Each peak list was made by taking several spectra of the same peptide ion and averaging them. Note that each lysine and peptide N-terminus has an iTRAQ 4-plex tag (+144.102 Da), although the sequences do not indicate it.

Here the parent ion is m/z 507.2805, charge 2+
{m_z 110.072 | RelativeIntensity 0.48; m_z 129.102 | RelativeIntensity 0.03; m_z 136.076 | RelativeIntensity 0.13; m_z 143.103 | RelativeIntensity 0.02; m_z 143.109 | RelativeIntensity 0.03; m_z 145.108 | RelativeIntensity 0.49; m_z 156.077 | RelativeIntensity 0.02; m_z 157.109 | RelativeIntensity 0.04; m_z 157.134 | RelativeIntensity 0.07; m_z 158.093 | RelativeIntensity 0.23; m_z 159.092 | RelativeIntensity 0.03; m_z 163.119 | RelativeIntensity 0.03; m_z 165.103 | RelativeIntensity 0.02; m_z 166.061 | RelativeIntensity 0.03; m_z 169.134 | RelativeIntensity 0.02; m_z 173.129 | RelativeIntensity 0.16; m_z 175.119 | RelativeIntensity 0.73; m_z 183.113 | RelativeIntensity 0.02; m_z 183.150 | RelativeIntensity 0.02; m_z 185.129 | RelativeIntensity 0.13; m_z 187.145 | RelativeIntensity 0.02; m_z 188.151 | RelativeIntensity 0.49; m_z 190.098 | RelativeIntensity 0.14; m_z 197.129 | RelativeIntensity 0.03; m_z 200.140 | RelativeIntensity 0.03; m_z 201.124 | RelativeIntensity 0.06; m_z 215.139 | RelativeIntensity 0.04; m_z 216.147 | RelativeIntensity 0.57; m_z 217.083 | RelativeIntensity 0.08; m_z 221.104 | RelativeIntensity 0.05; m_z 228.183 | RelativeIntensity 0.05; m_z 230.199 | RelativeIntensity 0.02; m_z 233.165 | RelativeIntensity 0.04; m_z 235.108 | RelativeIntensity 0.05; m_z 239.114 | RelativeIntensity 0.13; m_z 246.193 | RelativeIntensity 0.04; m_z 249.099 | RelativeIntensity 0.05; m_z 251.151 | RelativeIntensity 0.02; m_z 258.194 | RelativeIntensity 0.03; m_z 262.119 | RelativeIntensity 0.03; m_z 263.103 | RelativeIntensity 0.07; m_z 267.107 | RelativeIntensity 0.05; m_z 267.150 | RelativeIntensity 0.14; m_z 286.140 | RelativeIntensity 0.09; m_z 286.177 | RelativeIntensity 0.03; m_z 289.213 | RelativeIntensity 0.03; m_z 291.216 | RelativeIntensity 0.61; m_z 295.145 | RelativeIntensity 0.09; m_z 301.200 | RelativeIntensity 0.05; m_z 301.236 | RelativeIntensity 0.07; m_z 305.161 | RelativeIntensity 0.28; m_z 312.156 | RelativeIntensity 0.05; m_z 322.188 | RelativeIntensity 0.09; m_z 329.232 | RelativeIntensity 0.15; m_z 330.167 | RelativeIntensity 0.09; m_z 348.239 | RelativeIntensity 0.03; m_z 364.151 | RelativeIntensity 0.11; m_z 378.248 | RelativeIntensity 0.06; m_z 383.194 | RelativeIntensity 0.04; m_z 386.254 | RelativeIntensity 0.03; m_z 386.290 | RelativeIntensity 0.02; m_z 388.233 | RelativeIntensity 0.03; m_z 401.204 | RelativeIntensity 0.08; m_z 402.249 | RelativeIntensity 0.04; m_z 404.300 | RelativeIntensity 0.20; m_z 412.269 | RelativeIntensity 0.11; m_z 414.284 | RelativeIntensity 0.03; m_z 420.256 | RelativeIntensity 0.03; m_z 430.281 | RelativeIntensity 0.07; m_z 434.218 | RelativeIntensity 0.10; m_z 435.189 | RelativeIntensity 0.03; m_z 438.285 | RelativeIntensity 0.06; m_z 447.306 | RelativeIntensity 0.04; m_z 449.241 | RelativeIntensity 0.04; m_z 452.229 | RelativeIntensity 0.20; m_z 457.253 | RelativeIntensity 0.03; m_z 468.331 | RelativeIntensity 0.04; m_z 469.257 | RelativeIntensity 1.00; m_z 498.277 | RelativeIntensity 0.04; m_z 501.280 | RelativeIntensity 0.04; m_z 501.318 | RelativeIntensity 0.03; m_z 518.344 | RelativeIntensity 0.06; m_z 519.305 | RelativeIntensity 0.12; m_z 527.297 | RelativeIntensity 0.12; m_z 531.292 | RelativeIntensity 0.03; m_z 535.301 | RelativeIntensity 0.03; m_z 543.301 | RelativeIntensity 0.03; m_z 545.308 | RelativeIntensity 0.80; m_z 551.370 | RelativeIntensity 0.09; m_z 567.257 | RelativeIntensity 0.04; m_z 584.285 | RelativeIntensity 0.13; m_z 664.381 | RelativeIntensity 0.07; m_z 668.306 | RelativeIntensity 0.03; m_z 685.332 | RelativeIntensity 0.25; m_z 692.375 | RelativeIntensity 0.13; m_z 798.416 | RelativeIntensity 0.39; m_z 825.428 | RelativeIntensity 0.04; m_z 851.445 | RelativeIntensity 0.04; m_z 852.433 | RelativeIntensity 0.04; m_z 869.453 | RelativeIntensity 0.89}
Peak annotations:
m/z 175.12: y1
m/z 322.19: y2
m/z 469.26: y3
m/z 584.29: y4
m/z 685.33: y5
m/z 798.42: y6
m/z 216.15: b1
m/z 329.23: b2
m/z 430.28: b3
m/z 545.31: b4
m/z 692.38: b5
m/z 157.11: y1-18
m/z 158.09: y1-17
m/z 305.16: y2-17
m/z 452.23: y3-17
m/z 567.26: y4-17
m/z 668.31: y5-17
m/z 412.27: b3-18
m/z 527.30: b4-18
m/z 188.15: a1
m/z 301.24: a2
m/z 664.38: a5
m/z 498.28: prec-18(2+)
m/z 187.15: internal LT-28
m/z 197.13: internal LT-18
m/z 215.14: internal LT
m/z 217.08: internal TD
m/z 235.11: internal DF-28
m/z 263.10: internal DF
m/z 267.15: internal FF-28
m/z 295.15: internal FF
m/z 312.16: internal LTD-18
m/z 330.17: internal LTD
m/z 364.15: internal TDF
m/z 145.11: cleaved tag
Rank 1: ALTDFFR [high]
Modifications: only the fixed ones | Calculated monoisotopic mass: 1012.5464 Da | Intensity explained: 59% | Bonds covered: 6 of 6 | Order taken from the database: none

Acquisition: Sample: Plasmodium falciparum. Spectra were acquired by HCD fragmentation.